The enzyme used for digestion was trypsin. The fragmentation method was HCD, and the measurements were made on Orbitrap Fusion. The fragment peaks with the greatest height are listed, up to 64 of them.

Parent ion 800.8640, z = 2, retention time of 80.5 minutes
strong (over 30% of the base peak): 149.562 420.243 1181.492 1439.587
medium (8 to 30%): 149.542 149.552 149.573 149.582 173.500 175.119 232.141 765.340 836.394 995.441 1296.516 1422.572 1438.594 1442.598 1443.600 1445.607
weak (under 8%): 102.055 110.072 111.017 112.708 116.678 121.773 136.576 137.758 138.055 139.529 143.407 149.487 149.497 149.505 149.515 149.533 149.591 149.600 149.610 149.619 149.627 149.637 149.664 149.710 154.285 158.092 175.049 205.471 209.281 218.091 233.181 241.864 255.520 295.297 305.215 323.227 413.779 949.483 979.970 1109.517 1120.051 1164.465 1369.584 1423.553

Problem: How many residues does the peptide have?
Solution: The peptide has 11 residues.

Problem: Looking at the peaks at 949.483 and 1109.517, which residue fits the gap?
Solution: It works out to 160.034, which fits cysteine (C) with carbamidomethylation (residue mass 160.031).

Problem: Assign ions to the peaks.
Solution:
  175.119 y1
  232.141 y2
  765.340 y6
  995.441 y8
  1181.492 y10
  420.243 b1
  836.394 b5
  949.483 b6
  1109.517 b7
  1369.584 b9
  158.092 y1-NH3
  1164.465 y10-NH3
  102.055 imm E
  305.215 whole tag

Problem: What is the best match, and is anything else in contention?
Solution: [+304.2071]-N[+0.9840]GETELC[+57.0215]MEGR (confidence 99%)